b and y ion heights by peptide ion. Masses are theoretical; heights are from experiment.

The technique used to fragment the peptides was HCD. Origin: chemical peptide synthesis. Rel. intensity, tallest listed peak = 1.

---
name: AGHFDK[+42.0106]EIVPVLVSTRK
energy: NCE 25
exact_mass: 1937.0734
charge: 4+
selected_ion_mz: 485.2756
mz: [450.2873, 499.8215, 556.3635, 827.3682, 414.1878, 491.2936, 703.4461, 940.4523, 590.3621, 620.8848, 698.3256, 349.6665, 470.7298, 899.5673, 300.5273, 520.2640, 528.2201, 1039.5208, 352.2267, 470.9608, 568.7904, 802.5145, 266.1248, 295.6847, 333.5501, 401.7609, 413.1932, 404.2616, 618.3246]
intensity: [1.00, 0.39, 0.28, 0.22, 0.18, 0.14, 0.14, 0.13, 0.12, 0.12, 0.11, 0.10, 0.10, 0.09, 0.06, 0.05, 0.05, 0.04, 0.03, 0.03, 0.03, 0.03, 0.02, 0.02, 0.02, 0.02, 0.02, 0.01, 0.01]
ann: ["y8^2", "y9^2", "y10^2", "b7", "b7^2", "y4", "y6", "b8", "y5", "y11^2", "b6", "b6^2", "b8^2", "y8", "y8^3", "b9^2", "b5", "b9", "y6^2", "y12^3", "b10^2", "y7", "b3", "y5^2", "y9^3", "y7^2", "b4", "y3", "b11^2"]

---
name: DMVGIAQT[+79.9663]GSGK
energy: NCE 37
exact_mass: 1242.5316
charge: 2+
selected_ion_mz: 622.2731
mz: [247.0747, 348.1878, 728.2975, 898.4030, 147.1128, 403.1646, 346.1431, 204.1343, 291.1663, 529.2018, 841.3815, 997.4714]
intensity: [1.00, 0.39, 0.35, 0.32, 0.28, 0.22, 0.13, 0.12, 0.08, 0.06, 0.06, 0.06]
ann: ["b2", "y4", "y7", "y9", "y1", "b4", "b3", "y2", "y3", "y5", "y8", "y10"]

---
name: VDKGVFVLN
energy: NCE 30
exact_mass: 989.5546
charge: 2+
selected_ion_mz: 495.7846
mz: [133.0608, 745.4243, 246.1448, 646.3559, 858.5084, 499.2875, 400.2191, 891.4935, 215.1026, 343.1976, 776.4665, 492.2816, 373.2158]
intensity: [1.00, 0.52, 0.42, 0.39, 0.23, 0.14, 0.06, 0.05, 0.04, 0.04, 0.04, 0.03, 0.02]
ann: ["y1", "b7", "y2", "b6", "b8", "b5", "b4", "y8", "b2", "b3", "y7", "y4", "b7^2"]

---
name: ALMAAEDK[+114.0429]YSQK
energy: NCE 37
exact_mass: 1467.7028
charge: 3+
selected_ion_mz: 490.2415
mz: [362.2034, 525.2667, 185.1284, 147.1128, 882.4316, 1082.5112, 767.4046, 1011.4742, 1153.5483, 275.1714, 316.1689, 541.7593, 387.2061, 577.2778, 441.7194, 506.2407, 554.2606]
intensity: [1.00, 0.99, 0.85, 0.61, 0.58, 0.45, 0.40, 0.38, 0.26, 0.20, 0.17, 0.08, 0.05, 0.04, 0.03, 0.02, 0.02]
ann: ["y3", "y4", "b2", "y1", "y6", "y8", "y5", "y7", "y9", "y2", "b3", "y8^2", "b4", "y9^2", "y6^2", "y7^2", "b9^2"]

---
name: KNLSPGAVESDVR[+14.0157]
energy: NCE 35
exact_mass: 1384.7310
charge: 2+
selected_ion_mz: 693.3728
mz: [943.4843, 288.2030, 1030.5164, 1143.6005, 189.1346, 443.2613, 846.4316, 356.2292, 1098.5426, 243.1452, 619.3046, 718.3730, 1257.6433, 490.2620]
intensity: [1.00, 0.79, 0.35, 0.24, 0.23, 0.13, 0.07, 0.06, 0.06, 0.05, 0.05, 0.05, 0.05, 0.04]
ann: ["y9", "y2", "y10", "y11", "y1", "b4", "y8", "b3", "b11", "b2", "y5", "y6", "y12", "y4"]

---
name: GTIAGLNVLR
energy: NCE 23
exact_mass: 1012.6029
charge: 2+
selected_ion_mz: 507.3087
mz: [671.4199, 742.4570, 428.2742, 343.1976, 501.3144, 272.1605, 614.3984, 855.5411, 159.0764, 175.1190, 288.2030, 387.2714, 400.2191, 513.3031, 371.7321, 726.4145, 478.7980]
intensity: [1.00, 0.79, 0.35, 0.27, 0.18, 0.17, 0.13, 0.10, 0.05, 0.05, 0.05, 0.03, 0.03, 0.03, 0.02, 0.02, 0.01]
ann: ["y6", "y7", "y8^2", "b4", "y4", "b3", "y5", "y8", "b2", "y1", "y2", "y3", "b5", "b6", "y7^2", "b8", "y9^2"]

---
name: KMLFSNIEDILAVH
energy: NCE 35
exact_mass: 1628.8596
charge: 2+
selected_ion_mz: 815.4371
mz: [156.0768, 255.1452, 326.1823, 1078.5238, 1191.6078, 373.2268, 439.2664, 520.2952, 552.3504, 1110.5790, 260.1427, 539.7655, 796.4199, 834.4542, 1375.7290, 1257.6473, 607.3272, 667.3774, 721.3702, 1304.6919, 596.3076, 909.5040, 963.4968, 1023.5469, 1370.7314, 1474.7974]
intensity: [1.00, 0.26, 0.15, 0.14, 0.10, 0.09, 0.09, 0.06, 0.06, 0.06, 0.05, 0.05, 0.05, 0.05, 0.05, 0.04, 0.03, 0.03, 0.03, 0.03, 0.02, 0.02, 0.02, 0.02, 0.02, 0.02]
ann: ["y1", "y2", "y3", "b9", "b10", "b3", "y4", "b4", "y5", "y10", "b2", "b9^2", "y7", "b7", "b12", "y11", "b5", "y6", "b6", "b11", "b10^2", "y8", "b8", "y9", "y12", "b13"]

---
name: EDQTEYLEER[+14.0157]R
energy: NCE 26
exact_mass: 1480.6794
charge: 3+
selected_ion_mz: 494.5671
mz: [555.2829, 504.7591, 440.2378, 619.3122, 358.7061, 676.8257, 237.6428, 302.1641, 175.1190, 345.2357, 173.1215, 245.0768]
intensity: [1.00, 0.56, 0.55, 0.32, 0.16, 0.15, 0.05, 0.05, 0.03, 0.03, 0.02, 0.02]
ann: ["y8^2", "y7^2", "y6^2", "y9^2", "y5^2", "y10^2", "y3^2", "y4^2", "y1", "y2", "y2^2", "b2"]

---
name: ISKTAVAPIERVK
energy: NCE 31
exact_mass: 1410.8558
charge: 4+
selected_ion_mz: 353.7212
mz: [371.2345, 741.4617, 531.3250, 644.4090, 406.7531, 812.4988, 402.2823, 542.3297, 147.1128, 247.8254, 322.7081, 456.2873, 501.3031, 491.8058, 911.5673, 201.1234, 433.5979, 600.3715, 246.1812, 430.2660]
intensity: [1.00, 0.53, 0.50, 0.43, 0.20, 0.13, 0.10, 0.06, 0.05, 0.05, 0.05, 0.04, 0.04, 0.03, 0.03, 0.02, 0.02, 0.02, 0.01, 0.01]
ann: ["y6^2", "y6", "y4", "y5", "y7^2", "y7", "y3", "y10^2", "y1", "y6^3", "y5^2", "y8^2", "b5", "y9^2", "y8", "b2", "y12^3", "b6", "y2", "b4"]

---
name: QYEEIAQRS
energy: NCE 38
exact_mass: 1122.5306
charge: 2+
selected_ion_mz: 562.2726
mz: [461.2467, 832.4159, 574.3307, 703.3734, 390.2096, 509.7513, 995.4792, 262.1510, 292.1292, 106.0499, 421.1718]
intensity: [1.00, 0.83, 0.63, 0.55, 0.23, 0.19, 0.14, 0.13, 0.06, 0.05, 0.04]
ann: ["y4", "y7", "y5", "y6", "y3", "b8^2", "y8", "y2", "b2", "y1", "b3"]

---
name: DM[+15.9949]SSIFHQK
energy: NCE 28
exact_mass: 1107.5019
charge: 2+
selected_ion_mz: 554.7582
mz: [846.4468, 263.0696, 559.2987, 759.4148, 412.2303, 672.3828, 497.2448, 275.1714, 350.1017, 147.1128, 423.7271, 834.3451, 962.4036, 437.1337, 380.2110, 550.2177, 697.2861]
intensity: [1.00, 0.47, 0.41, 0.36, 0.27, 0.21, 0.19, 0.17, 0.13, 0.09, 0.08, 0.08, 0.06, 0.05, 0.02, 0.02, 0.02]
ann: ["y7", "b2", "y4", "y6", "y3", "y5", "y8^2", "y2", "b3", "y1", "y7^2", "b7", "b8", "b4", "y6^2", "b5", "b6"]

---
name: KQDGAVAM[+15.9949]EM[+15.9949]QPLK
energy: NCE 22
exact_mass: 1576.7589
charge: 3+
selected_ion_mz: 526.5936
mz: [490.2330, 599.3148, 454.7144, 500.2463, 670.3519, 761.3862, 357.2496, 335.6796, 409.1973, 147.1128, 611.2656, 908.4216, 632.3436, 716.3340, 473.7186, 547.2363, 485.3082, 979.4587, 539.7672, 300.1610, 381.1967, 659.7919, 817.3873, 260.1969, 372.1878, 316.6754, 725.3392, 946.4299, 257.1608, 661.3099, 1093.4652, 429.2092, 603.7965, 1221.5238]
intensity: [1.00, 0.90, 0.64, 0.50, 0.50, 0.49, 0.45, 0.38, 0.37, 0.36, 0.28, 0.28, 0.26, 0.21, 0.16, 0.16, 0.13, 0.13, 0.12, 0.08, 0.06, 0.06, 0.06, 0.04, 0.04, 0.03, 0.03, 0.03, 0.02, 0.02, 0.02, 0.01, 0.01, 0.01]
ann: ["y8^2", "b6", "y7^2", "b5", "b7", "y6", "y3", "b7^2", "b8^2", "y1", "b11^2", "y7", "y5", "b13^2", "b9^2", "b10^2", "y4", "y8", "y9^2", "b6^2", "y6^2", "b12^2", "b8", "y2", "b3", "y5^2", "y13^2", "b9", "b2", "y12^2", "b10", "b4", "y11^2", "b11"]

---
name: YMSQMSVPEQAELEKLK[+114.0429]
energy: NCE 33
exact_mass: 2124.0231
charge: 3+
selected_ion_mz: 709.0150
mz: [631.3774, 649.8512, 944.5411, 744.4614, 502.3347, 873.5040, 1298.6951, 261.1557, 374.2398, 295.1111, 1072.5997, 827.3427, 510.2017, 728.2742, 1201.6423, 382.1431, 641.2422, 372.7343]
intensity: [1.00, 0.99, 0.97, 0.95, 0.90, 0.88, 0.79, 0.70, 0.63, 0.51, 0.29, 0.27, 0.17, 0.17, 0.17, 0.16, 0.14, 0.07]
ann: ["y4", "y10^2", "y7", "y5", "y3", "y6", "y10", "y1", "y2", "b2", "y8", "b7", "b4", "b6", "y9", "b3", "b5", "y5^2"]